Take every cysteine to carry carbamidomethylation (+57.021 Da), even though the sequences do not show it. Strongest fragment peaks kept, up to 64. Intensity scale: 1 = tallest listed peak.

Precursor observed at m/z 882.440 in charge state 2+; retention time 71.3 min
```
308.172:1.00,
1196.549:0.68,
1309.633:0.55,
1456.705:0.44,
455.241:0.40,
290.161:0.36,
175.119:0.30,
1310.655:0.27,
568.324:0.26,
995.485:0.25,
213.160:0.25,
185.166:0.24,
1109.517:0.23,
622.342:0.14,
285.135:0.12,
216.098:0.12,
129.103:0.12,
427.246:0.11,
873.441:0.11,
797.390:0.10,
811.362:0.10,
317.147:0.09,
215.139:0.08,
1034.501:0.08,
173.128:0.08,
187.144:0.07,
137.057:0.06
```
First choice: GLHFLSNLATENYER
How sure: 99%
Formula: C78H118N22O25; Calculated mass: 1762.8638 Da; Share of listed intensity explained: 76%; Cleavages seen: 8 of 14; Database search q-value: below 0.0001; Protein: Cysteine desulfurase (Pden_3970, A1B942); Position in protein: 57-71; Precursor neutral mass: 1762.865 Da; Order not shown by the fragments: G1-L2, L8-A9, T10-E14
Ion assignments:
y1	175.119
int HF	285.135
b3-H2O	290.161
b3	308.172
a4	427.246
b4	455.241
b5	568.324
y13^2	797.390
y6	811.362
precursor-H2O^2	873.441
y8	995.485
y9	1109.517
y10	1196.549
y11	1309.633
y12	1456.705

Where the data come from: The sample originates from Paracoccus denitrificans PD1222. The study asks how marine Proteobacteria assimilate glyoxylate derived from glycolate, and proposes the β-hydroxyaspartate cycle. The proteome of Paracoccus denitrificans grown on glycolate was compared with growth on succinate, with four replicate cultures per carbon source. Experimental condition: strain: PD1222; material: cells; time: mid-exponential phase; extract: SDS lysate, tryptic peptides (SP3). Proteolysis: trypsin. The data come from Q Exactive.